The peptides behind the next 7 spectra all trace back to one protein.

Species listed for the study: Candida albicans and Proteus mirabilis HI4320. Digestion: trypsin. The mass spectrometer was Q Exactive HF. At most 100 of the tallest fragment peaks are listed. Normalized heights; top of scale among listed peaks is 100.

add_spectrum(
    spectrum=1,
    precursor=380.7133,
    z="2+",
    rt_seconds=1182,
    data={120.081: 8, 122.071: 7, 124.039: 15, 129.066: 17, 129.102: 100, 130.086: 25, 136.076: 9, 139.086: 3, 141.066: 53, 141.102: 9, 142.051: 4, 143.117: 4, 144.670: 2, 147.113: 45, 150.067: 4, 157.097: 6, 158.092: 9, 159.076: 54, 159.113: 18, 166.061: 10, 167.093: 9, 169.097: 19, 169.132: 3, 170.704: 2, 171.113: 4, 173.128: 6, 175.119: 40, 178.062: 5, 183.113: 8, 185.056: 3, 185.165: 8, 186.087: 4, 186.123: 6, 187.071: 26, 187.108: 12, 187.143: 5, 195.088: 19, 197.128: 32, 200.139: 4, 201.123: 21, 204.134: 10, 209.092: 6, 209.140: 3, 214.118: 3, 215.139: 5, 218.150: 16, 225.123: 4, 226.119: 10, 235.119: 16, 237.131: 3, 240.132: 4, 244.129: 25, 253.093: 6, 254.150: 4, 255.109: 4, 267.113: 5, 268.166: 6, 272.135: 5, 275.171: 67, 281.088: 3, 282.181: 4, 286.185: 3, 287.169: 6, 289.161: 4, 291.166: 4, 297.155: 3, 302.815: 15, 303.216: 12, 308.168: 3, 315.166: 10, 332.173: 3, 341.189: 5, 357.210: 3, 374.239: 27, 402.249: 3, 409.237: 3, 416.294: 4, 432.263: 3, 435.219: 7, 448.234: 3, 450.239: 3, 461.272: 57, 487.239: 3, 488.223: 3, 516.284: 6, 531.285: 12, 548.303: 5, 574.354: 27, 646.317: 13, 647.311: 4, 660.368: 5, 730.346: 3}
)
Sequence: GEISVGAK
How sure: 0.99
Identified fragments: 147.113 is y1 +K | 218.150 is y2 +A | 275.171 is y3 +G | 374.239 is y4 +V | 461.272 is y5 +S | 574.354 is y6 +I | 187.071 is b2 +GE | 129.102 is y1-H2O | 130.086 is y1-NH3 | 200.139 is y2-H2O | 201.123 is y2-NH3 | 357.210 is y4-NH3 | 159.076 is a2 | 226.119 is SVG-H2O internal | 244.129 is SVG internal | 315.166 is SVGA internal

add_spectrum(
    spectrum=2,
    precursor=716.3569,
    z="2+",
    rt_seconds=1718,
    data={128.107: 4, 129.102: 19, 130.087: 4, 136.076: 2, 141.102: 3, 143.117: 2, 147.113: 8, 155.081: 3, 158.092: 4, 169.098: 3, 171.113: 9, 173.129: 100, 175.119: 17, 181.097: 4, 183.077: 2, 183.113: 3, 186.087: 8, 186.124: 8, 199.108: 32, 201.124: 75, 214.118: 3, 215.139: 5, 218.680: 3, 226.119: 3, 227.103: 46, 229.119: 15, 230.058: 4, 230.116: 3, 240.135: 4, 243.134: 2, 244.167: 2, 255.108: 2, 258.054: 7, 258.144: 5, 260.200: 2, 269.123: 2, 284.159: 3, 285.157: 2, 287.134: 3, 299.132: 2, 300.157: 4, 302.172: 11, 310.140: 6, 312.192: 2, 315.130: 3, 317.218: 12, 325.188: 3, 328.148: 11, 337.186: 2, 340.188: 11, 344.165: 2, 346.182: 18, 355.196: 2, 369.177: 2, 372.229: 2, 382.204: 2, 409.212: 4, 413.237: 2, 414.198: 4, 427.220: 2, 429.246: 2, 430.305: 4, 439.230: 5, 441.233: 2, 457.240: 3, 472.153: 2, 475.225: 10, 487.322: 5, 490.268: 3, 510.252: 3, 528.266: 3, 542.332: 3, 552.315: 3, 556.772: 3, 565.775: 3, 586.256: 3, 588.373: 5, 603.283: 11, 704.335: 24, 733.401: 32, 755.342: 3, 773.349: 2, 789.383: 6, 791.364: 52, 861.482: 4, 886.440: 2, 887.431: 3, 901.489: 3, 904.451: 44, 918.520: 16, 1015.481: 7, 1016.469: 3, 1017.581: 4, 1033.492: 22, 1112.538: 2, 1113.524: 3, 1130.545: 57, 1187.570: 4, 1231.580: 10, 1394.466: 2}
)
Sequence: TVTPELSTQEGNR
How sure: 0.99
Identified fragments: 175.119 is y1 +R | 346.182 is y3 +GN | 475.225 is y4 +E | 603.283 is y5 +Q | 704.335 is y6 +T | 791.364 is y7 +S | 904.451 is y8 +L | 1033.492 is y9 +E | 1130.545 is y10 +P | 565.775 is y10^2+ | 1231.580 is y11 +T | 201.124 is b2 +TV | 302.172 is b3 +T | 528.266 is b5 +PE | 158.092 is y1-NH3 | 586.256 is y5-NH3 | 773.349 is y7-H2O | 886.440 is y8-H2O | 887.431 is y8-NH3 | 1015.481 is y9-H2O | 1016.469 is y9-NH3 | 1112.538 is y10-H2O | 1113.524 is y10-NH3 | 556.772 is y10-H2O^2+ | 183.113 is b2-H2O | 284.159 is b3-H2O | 510.252 is b5-H2O | 173.129 is a2 | 171.113 is TP-CO internal | 181.097 is TP-H2O internal | 199.108 is TP internal | 215.139 is EL-CO internal | 227.103 is PE internal | 243.134 is EL internal | 310.140 is TPE-H2O internal | 315.130 is QEG internal | 328.148 is TPE internal | 340.188 is PEL internal | 427.220 is VTPE internal | 441.233 is TPEL internal

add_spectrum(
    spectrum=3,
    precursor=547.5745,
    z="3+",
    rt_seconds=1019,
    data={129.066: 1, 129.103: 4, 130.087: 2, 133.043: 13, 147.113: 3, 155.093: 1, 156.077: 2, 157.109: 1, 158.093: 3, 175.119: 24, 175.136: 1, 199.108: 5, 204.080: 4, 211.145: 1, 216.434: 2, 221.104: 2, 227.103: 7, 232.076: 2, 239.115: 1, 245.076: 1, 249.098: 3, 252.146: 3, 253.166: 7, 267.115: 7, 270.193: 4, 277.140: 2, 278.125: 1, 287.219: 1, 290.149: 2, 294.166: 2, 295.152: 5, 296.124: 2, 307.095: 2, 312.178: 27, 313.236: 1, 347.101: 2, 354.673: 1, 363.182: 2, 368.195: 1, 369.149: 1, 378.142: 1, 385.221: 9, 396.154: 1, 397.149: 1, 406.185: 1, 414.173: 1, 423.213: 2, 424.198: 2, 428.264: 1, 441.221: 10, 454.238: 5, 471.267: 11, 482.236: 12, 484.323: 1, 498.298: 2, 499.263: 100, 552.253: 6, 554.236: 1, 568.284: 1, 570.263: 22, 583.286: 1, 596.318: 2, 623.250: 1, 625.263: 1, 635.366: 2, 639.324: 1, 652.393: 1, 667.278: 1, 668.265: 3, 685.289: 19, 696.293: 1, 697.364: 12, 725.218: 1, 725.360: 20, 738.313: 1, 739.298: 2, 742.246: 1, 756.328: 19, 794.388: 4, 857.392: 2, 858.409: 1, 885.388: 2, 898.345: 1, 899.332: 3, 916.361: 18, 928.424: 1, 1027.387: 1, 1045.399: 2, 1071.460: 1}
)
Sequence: LRDNPEC(cam)ADEEHR
How sure: 0.99
Identified fragments: 175.119 is y1 +R | 312.178 is y2 +H | 441.221 is y3 +E | 570.263 is y4 +E | 685.289 is y5 +D | 756.328 is y6 +A | 916.361 is y7 +C(cam) | 1045.399 is y8 +E | 270.193 is b2 +LR | 385.221 is b3 +D | 499.263 is b4 +N | 596.318 is b5 +P | 725.360 is b6 +E | 363.182 is b6^2+ | 885.388 is b7 +C(cam) | 1071.460 is b9 +AD | 157.109 is y1-H2O | 158.093 is y1-NH3 | 294.166 is y2-H2O | 295.152 is y2-NH3 | 423.213 is y3-H2O | 424.198 is y3-NH3 | 552.253 is y4-H2O | 667.278 is y5-H2O | 668.265 is y5-NH3 | 738.313 is y6-H2O | 739.298 is y6-NH3 | 898.345 is y7-H2O | 899.332 is y7-NH3 | 1027.387 is y8-H2O | 253.166 is b2-NH3 | 368.195 is b3-NH3 | 482.236 is b4-NH3 | 290.149 is b5-NH3^2+ | 354.673 is b6-NH3^2+ | 471.267 is a4 | 697.364 is a6 | 857.392 is a7 | 199.108 is PE-CO internal | 204.080 is C(cam)A-CO internal | 227.103 is PE internal | 232.076 is C(cam)A internal | 245.076 is DE internal | 347.101 is C(cam)AD internal | 378.142 is EEH-H2O internal | 396.154 is EEH internal | 133.043 is C(cam) immonium

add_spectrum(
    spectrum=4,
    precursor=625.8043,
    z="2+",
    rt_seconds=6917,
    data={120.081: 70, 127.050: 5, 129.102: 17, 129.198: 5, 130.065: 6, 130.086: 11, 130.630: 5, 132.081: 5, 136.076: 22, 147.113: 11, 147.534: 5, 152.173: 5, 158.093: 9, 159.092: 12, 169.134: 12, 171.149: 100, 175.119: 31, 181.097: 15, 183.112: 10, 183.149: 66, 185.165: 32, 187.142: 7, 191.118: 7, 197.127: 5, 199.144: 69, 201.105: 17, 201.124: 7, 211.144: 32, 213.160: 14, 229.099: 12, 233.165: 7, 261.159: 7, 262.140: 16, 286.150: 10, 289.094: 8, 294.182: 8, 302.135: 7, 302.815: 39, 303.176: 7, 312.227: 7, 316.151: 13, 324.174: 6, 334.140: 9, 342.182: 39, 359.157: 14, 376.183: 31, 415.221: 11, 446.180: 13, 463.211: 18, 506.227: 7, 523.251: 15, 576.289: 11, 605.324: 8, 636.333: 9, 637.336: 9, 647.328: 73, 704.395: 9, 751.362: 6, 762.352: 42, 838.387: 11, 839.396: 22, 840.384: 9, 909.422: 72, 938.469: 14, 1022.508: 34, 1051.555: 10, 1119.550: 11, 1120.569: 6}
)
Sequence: MPLFDALC(cam)QR
How sure: 0.99
Identified fragments: 175.119 is y1 +R | 303.176 is y2 +Q | 463.211 is y3 +C(cam) | 576.289 is y4 +L | 647.328 is y5 +A | 762.352 is y6 +D | 909.422 is y7 +F | 1022.508 is y8 +L | 1119.550 is y9 +P | 229.099 is b2 +MP | 342.182 is b3 +L | 158.093 is y1-NH3 | 286.150 is y2-NH3 | 446.180 is y3-NH3 | 201.105 is a2 | 334.140 is FDA internal | 120.081 is F immonium
Likely also present: VVIVSDLFNDK (2+, m/z 624.85): 147.113 is y1 | 199.144 is b2 | 262.140 is y2 | 312.227 is b3 | 376.183 is y3 | 523.251 is y4 | 636.333 is y5 | 751.362 is y6 | 838.387 is y7

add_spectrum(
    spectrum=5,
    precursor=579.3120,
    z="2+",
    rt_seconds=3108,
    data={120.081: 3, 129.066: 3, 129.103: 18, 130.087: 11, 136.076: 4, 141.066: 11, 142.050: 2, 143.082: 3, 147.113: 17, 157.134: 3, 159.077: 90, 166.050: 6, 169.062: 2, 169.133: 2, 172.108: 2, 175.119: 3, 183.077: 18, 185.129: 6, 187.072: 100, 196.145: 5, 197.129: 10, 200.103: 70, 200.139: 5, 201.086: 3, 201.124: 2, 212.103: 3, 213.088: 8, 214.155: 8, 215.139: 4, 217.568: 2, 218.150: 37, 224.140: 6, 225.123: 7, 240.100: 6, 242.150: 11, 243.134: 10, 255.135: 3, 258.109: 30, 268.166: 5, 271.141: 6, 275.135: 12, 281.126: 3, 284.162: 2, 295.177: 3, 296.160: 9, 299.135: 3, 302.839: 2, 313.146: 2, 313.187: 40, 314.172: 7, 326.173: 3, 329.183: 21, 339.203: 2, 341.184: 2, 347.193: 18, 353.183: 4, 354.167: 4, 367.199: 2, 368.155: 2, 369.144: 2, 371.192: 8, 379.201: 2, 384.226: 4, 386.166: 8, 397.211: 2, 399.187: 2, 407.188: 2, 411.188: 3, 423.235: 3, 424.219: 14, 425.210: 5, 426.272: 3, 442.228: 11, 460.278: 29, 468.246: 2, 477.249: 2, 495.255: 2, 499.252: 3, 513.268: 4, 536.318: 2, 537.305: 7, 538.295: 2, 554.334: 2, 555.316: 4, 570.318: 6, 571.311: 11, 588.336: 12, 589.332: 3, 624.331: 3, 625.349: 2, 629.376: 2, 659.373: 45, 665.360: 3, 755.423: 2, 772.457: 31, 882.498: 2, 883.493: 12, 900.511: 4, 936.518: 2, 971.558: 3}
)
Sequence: DAAQLAQLEAK
How sure: 0.99
Identified fragments: 147.113 is y1 +K | 218.150 is y2 +A | 347.193 is y3 +E | 460.278 is y4 +L | 588.336 is y5 +Q | 659.373 is y6 +A | 772.457 is y7 +L | 900.511 is y8 +Q | 971.558 is y9 +A | 187.072 is b2 +DA | 258.109 is b3 +A | 386.166 is b4 +Q | 499.252 is b5 +L | 129.103 is y1-H2O | 130.087 is y1-NH3 | 200.139 is y2-H2O | 201.124 is y2-NH3 | 329.183 is y3-H2O | 571.311 is y5-NH3 | 755.423 is y7-NH3 | 882.498 is y8-H2O | 883.493 is y8-NH3 | 169.062 is b2-H2O | 240.100 is b3-H2O | 368.155 is b4-H2O | 369.144 is b4-NH3 | 159.077 is a2 | 143.082 is AA internal | 157.134 is LA-CO internal | 172.108 is AQ-CO internal | 183.077 is EA-H2O internal | 185.129 is LA internal | 200.103 is AQ internal | 201.086 is EA internal | 214.155 is QL-CO internal | 215.139 is LE-CO internal | 225.123 is LE-H2O internal | 242.150 is QL internal | 243.134 is LE internal | 271.141 is AAQ internal | 296.160 is LEA-H2O internal | 313.187 is AQL internal | 314.172 is LEA internal | 353.183 is QLE-H2O internal | 371.192 is QLE internal | 384.226 is AAQL internal | 426.272 is LAQL internal | 442.228 is AQLE internal

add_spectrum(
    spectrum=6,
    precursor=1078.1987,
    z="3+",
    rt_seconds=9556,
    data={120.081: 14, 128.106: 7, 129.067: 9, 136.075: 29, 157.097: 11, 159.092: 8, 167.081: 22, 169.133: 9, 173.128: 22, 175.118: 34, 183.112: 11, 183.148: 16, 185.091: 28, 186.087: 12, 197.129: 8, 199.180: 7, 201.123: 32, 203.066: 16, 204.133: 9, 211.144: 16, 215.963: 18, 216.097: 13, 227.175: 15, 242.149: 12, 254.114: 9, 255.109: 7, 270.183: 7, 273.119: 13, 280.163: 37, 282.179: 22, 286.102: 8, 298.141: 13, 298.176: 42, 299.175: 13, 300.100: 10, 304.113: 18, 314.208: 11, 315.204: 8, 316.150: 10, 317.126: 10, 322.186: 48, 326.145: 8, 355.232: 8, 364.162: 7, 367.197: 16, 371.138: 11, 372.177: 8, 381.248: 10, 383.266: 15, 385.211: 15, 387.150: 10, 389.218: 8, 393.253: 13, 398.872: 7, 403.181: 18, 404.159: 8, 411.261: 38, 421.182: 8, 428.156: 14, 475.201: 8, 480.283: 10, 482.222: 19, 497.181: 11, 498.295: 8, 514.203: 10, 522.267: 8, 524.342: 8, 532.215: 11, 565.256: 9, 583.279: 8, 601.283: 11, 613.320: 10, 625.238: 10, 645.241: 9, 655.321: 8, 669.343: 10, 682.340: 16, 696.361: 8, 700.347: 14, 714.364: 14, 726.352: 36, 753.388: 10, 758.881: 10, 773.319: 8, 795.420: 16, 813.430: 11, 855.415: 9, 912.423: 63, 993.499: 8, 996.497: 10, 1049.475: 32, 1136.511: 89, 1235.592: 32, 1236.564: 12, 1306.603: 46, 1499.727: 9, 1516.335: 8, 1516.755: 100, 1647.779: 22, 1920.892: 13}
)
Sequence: VTDSPSLLLQGMAGSQMPIAVSHGEGFAEFR
How sure: 0.98
Identified fragments: 175.118 is y1 +R | 322.186 is y2 +F | 522.267 is y4 +AE | 669.343 is y5 +F | 726.352 is y6 +G | 912.423 is y8 +GE | 1049.475 is y9 +H | 1136.511 is y10 +S | 1235.592 is y11 +V | 1306.603 is y12 +A | 1516.755 is y14 +PI | 758.881 is y14^2+ | 1647.779 is y15 +M | 201.123 is b2 +VT | 316.150 is b3 +D | 403.181 is b4 +S | 700.347 is b7 +PSL | 813.430 is b8 +L | 1499.727 is y14-NH3 | 183.112 is b2-H2O | 298.141 is b3-H2O | 482.222 is b5-H2O | 682.340 is b7-H2O | 795.420 is b8-H2O | 173.128 is a2 | 129.067 is AG internal | 157.097 is SP-CO internal | 167.081 is SP-H2O internal | 183.148 is PI-CO internal | 185.091 is SP internal | 186.087 is QG internal | 199.180 is LL-CO internal | 203.066 is DS internal | 211.144 is PI internal | 216.097 is SQ internal | 227.175 is LL internal | 242.149 is LQ internal | 255.109 is GSQ-H2O internal | 273.119 is GSQ internal | 280.163 is PSL-H2O internal | 282.179 is PIA internal | 286.102 is TDS-H2O internal | 298.176 is PSL internal | 304.113 is TDS internal | 314.208 is SLL internal | 317.126 is QGM internal | 355.232 is LLQ internal | 381.248 is PIAV internal | 387.150 is DSPS internal | 404.159 is GSQM internal | 411.261 is PSLL internal | 524.342 is PSLLL internal | 120.081 is F immonium

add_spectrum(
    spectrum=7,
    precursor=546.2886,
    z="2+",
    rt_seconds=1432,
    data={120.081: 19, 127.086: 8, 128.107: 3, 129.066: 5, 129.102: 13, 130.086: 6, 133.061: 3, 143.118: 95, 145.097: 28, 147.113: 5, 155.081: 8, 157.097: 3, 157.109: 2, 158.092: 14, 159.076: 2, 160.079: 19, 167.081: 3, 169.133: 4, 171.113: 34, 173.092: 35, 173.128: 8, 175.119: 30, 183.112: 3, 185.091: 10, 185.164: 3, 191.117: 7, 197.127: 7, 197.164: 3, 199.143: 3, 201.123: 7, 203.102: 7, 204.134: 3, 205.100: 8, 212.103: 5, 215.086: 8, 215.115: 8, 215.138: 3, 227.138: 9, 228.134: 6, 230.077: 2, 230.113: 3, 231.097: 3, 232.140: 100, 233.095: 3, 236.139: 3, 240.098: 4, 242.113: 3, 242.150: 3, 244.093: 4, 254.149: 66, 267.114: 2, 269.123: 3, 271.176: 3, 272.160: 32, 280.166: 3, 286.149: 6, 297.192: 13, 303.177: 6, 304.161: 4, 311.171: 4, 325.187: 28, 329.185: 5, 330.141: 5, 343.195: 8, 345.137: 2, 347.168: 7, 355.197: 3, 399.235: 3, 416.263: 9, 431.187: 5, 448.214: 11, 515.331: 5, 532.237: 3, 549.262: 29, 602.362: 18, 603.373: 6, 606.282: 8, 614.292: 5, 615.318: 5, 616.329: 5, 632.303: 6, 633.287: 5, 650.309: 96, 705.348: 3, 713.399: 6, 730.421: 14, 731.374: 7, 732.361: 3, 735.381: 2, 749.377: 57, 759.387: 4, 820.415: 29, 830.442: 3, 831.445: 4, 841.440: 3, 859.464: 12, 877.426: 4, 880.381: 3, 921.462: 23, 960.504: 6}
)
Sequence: GITAVTTTDGR
How sure: 0.99
Identified fragments: 175.119 is y1 +R | 232.140 is y2 +G | 347.168 is y3 +D | 448.214 is y4 +T | 549.262 is y5 +T | 650.309 is y6 +T | 749.377 is y7 +V | 820.415 is y8 +A | 921.462 is y9 +T | 171.113 is b2 +GI | 272.160 is b3 +T | 343.195 is b4 +A | 157.109 is y1-H2O | 158.092 is y1-NH3 | 215.115 is y2-NH3 | 330.141 is y3-NH3 | 431.187 is y4-NH3 | 532.237 is y5-NH3 | 632.303 is y6-H2O | 633.287 is y6-NH3 | 731.374 is y7-H2O | 254.149 is b3-H2O | 325.187 is b4-H2O | 143.118 is a2 | 145.097 is TA-CO internal | 155.081 is TA-H2O internal | 173.092 is TA internal | 173.128 is VT-CO internal | 183.112 is VT-H2O internal | 185.091 is TT-H2O internal | 197.127 is IT-H2O internal | 201.123 is VT internal | 203.102 is TT internal | 215.138 is IT internal

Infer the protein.
Phosphoribosylformylglycinamidine synthase (purL, B4EZW3, Proteus mirabilis).

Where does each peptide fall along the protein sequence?
GEISVGAK (427-434), MPLFDALCQR (559-568), TVTPELSTQEGNR (814-826), LRDNPECADEEHR (996-1008), VTDSPSLLLQGMAGSQMPIAVSHGEGFAEFR (1175-1205), DAAQLAQLEAK (1206-1216), GITAVTTTDGR (1244-1254).

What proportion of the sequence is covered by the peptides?
They account for 97 of the protein's 1296 residues (7%).